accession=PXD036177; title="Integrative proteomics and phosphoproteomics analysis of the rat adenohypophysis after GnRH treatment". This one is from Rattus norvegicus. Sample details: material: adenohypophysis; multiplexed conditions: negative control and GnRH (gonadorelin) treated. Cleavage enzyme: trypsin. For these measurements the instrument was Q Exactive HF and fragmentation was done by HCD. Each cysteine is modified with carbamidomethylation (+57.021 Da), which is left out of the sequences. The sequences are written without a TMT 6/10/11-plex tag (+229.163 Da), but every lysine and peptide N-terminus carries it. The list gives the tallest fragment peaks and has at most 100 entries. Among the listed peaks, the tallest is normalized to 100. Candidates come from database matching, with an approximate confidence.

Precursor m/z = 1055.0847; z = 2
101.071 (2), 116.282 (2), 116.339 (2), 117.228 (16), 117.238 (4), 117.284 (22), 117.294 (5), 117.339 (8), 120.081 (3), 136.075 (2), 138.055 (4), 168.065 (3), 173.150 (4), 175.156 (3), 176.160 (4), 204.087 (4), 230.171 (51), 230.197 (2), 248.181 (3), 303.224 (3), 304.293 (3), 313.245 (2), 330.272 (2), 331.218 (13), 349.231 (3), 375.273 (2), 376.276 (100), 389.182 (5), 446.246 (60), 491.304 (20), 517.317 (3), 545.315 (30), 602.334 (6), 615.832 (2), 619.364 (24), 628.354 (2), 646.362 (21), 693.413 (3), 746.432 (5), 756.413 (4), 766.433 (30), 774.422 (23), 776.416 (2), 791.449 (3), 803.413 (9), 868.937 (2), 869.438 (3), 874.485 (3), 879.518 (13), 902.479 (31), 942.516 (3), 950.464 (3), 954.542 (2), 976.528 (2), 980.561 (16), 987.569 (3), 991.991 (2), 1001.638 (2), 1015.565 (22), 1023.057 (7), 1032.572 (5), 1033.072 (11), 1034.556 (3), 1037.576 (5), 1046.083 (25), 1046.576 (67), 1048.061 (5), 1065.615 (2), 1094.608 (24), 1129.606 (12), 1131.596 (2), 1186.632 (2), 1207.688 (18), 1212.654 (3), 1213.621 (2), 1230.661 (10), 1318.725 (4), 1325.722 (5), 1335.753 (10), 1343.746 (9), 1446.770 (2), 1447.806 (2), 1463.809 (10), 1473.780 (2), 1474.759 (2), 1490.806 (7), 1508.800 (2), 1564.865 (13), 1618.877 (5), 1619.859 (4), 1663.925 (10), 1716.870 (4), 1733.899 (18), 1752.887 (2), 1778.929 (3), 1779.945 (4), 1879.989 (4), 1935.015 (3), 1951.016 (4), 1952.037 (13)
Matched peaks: y1+ at 376.276 | y2+ at 491.304 | y3+ at 619.364 | y4+ at 766.433 | y5+ at 879.518 | y6+ at 980.561 | y7+ at 1094.608 | y8+ at 1207.688 | y9+ at 1335.753 | y10+ at 1463.809 | y11+ at 1564.865 | y12+ at 1663.925 | b1+ at 331.218 | b2+ at 446.246 | b3+ at 545.315 | b4+ at 646.362 | b5+ at 774.422 | b6+ at 902.479 | b7+ at 1015.565 | b8+ at 1129.606 | b9+ at 1230.661 | b10+ at 1343.746 | b11+ at 1490.806 | b12+ at 1618.877 | b13+ at 1733.899 | y3-NH3+ at 602.334 | y9-NH3+ at 1318.725 | y10-NH3+ at 1446.770 | b4-H2O+ at 628.354 | b5-H2O+ at 756.413 | b9-H2O+ at 1212.654 | b9-NH3+ at 1213.621 | b10-H2O+ at 1325.722 | b11-NH3+ at 1473.780 | b13-NH3+ at 1716.870 | a1+ at 303.224 | a3+ at 517.317 | a6+ at 874.485 | a7+ at 987.569 | parent-H2O++ at 1046.083 | parent-NH3++ at 1046.576 | imm Q at 101.071 | imm F at 120.081 | cleaved tag at 230.171
Best hit: TDVTQQLNTLFQDK [near certain]
Mods: only the fixed ones; Monoisotopic mass: 2108.1519 Da; Matched intensity: 76%; Backbone bonds with an ion: 13 of 13; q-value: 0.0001; Residues the ladder does not order: none